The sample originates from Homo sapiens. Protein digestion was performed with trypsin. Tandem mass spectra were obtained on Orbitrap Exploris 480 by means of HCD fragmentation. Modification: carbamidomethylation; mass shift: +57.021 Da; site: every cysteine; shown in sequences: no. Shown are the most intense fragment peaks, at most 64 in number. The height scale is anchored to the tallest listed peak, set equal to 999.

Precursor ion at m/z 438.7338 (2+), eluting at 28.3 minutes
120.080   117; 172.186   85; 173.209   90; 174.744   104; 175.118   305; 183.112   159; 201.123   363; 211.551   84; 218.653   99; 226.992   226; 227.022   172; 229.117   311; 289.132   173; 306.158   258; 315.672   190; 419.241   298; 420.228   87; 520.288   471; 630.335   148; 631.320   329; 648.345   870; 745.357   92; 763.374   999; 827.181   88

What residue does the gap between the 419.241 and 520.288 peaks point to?
The gap is 101.047, which matches threonine (T), residue mass 101.048.

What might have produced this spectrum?
LDQTIMR
Assignment confidence: 0.99
Could also be: nothing close

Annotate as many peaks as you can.
763.374 [y6]; 648.345 [y5]; 520.288 [y4]; 201.123 [a2]; 631.320 [y5-NH3]; 229.117 [b2]; 175.118 [y1]; 419.241 [y3]; 306.158 [y2]; 315.672 [y5-H2O^2+]; 289.132 [y2-NH3]; 630.335 [y5-H2O]; 745.357 [y6-H2O]